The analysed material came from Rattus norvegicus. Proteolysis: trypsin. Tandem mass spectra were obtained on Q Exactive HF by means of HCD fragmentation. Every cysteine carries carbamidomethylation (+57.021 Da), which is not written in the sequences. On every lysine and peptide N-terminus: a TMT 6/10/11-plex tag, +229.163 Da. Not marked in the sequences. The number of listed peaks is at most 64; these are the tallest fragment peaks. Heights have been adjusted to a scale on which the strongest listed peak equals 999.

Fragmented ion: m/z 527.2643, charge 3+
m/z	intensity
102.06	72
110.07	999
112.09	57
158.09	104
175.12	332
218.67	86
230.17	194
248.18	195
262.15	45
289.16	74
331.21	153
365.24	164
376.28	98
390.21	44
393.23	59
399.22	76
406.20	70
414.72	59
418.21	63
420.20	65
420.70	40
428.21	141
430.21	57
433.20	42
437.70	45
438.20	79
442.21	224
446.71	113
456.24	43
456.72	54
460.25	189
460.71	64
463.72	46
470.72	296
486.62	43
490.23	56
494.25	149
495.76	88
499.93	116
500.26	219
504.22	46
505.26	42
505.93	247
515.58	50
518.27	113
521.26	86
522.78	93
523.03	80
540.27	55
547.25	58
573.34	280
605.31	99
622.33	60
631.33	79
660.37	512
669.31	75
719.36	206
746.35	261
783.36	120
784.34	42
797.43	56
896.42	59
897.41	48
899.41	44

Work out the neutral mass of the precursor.
Using (m/z − 1.00728) × 3, the mass is 1578.771 Da.

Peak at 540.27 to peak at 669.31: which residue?
Here the gap is 129.04, a match for glutamate (E) with its residue mass of 129.04.

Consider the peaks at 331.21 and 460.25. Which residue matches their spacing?
The residue mass of glutamate (E) is 129.04, which matches the gap of 129.04.

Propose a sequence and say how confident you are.
YM[Oxidation]ENHSIEGVR (0.99)

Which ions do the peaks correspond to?
y1 175.12
y3 331.21
y4 460.25
y5 573.34
y6 660.37
y7 797.43
y7++ 399.22
y8++ 456.24
b1 393.23
b2 540.27
b3 669.31
b4 783.36
b5++ 460.71
b6++ 504.22
y1-NH3 158.09
b3-CH4SO 605.31
b4-CH4SO 719.36
a1 365.24
precursor-CH4SO+++ 505.93
precursor-H2O+++ 521.26
Imm-E 102.06
Imm-H 110.07
Imm-R-NH3 112.09
whole tag 230.17

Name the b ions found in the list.
b1, b2, b3, b4, b5 and b6.

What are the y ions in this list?
y1, y3, y4, y5, y6, y7 and y8.